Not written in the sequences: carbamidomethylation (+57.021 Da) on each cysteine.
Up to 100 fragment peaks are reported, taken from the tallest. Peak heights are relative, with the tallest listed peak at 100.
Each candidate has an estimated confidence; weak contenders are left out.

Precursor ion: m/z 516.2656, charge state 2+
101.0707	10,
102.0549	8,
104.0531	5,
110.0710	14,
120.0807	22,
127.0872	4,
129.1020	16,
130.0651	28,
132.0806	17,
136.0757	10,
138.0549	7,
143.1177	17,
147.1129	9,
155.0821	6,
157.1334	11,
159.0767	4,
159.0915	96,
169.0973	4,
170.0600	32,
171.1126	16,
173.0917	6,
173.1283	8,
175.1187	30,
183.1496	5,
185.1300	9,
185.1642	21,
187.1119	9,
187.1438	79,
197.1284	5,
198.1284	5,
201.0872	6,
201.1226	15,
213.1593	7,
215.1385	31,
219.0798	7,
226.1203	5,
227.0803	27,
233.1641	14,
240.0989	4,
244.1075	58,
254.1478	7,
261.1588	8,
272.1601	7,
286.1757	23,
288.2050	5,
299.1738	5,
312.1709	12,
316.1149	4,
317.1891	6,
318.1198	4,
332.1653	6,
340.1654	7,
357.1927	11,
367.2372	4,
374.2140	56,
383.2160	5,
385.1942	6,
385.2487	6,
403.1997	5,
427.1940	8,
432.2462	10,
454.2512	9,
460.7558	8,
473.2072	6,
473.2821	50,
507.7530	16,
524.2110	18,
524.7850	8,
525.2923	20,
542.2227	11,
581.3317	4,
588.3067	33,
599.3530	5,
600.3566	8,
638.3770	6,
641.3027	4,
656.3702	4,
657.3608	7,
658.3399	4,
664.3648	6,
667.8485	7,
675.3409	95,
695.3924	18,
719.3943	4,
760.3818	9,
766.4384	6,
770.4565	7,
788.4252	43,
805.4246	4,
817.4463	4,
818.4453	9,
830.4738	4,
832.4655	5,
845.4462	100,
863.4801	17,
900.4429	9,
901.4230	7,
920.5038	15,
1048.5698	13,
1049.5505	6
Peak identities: {"y9": 845.4462, "Imm-W": 159.0915, "y7": 675.3409, "b2": 244.1075, "y4": 374.2140, "y5": 473.2821, "y8": 788.4252, "y6": 588.3067, "y1": 175.1187, "parent-NH3^2+": 507.7530, "b3": 357.1927, "y3": 317.1891}
Peptide: WGLSDVGAAR
Estimated confidence: almost certain
Next best: n/a
Formula: C45H70N14O14 | Precursor neutral mass: 1030.517 Da | Order not fixed by the main ion series: none

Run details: Proteolysis: trypsin. Fragmentation was carried out by HCD, with Orbitrap Exploris 480 as the instrument.